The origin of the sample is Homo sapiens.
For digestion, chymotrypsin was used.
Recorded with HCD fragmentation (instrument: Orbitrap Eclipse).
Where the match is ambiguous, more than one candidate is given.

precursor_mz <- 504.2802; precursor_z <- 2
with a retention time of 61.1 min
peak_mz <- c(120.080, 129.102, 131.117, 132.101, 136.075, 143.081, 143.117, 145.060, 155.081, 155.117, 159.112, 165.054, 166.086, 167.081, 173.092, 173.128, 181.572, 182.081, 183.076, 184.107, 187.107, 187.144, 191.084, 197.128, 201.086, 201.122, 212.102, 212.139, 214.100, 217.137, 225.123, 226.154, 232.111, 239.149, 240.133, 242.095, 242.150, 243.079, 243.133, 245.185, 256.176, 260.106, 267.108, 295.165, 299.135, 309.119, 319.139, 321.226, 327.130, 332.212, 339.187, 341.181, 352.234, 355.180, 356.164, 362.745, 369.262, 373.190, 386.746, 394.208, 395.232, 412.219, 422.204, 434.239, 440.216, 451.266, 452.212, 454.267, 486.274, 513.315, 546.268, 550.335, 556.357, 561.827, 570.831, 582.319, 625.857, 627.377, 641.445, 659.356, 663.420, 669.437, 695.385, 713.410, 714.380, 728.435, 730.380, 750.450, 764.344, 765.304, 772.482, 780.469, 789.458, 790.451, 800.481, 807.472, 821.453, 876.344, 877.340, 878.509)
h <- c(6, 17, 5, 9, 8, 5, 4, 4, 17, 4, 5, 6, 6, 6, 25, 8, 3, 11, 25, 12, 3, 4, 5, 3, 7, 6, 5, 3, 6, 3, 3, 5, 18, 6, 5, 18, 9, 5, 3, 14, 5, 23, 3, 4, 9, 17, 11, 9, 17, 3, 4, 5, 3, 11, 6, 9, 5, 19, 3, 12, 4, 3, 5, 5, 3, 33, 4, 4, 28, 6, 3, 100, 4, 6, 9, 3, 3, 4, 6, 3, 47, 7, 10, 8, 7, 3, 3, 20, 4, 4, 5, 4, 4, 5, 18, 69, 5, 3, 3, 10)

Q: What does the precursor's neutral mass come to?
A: Evaluating 2 × (m/z − 1.00728) gives 1006.546 Da.

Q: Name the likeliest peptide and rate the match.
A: EAGSIVRLY
P(correct): 0.99
Could also be: -

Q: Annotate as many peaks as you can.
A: {"550.335": "y4", "807.472": "y7", "663.420": "y5", "451.266": "y3", "173.092": "a2", "183.076": "b2-H2O", "750.450": "y6", "327.130": "b4-H2O", "182.081": "y1", "695.385": "b7-H2O", "878.509": "y8", "136.075": "Imm-Y", "173.128": "int SI-CO", "201.086": "b2", "201.122": "int SI", "434.239": "y3-NH3", "790.451": "y7-NH3", "256.176": "int VR", "369.262": "int IVR", "145.060": "int GS", "789.458": "y7-H2O", "295.165": "y2", "395.232": "y7-H2O++", "440.216": "b5-H2O", "332.212": "y5++"}

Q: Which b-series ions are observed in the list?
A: b2.

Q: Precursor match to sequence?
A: Computed m/z 504.2796, giving +1.1 ppm error.

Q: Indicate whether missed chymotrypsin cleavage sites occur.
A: The chain stayed uncut after L8, which makes 1.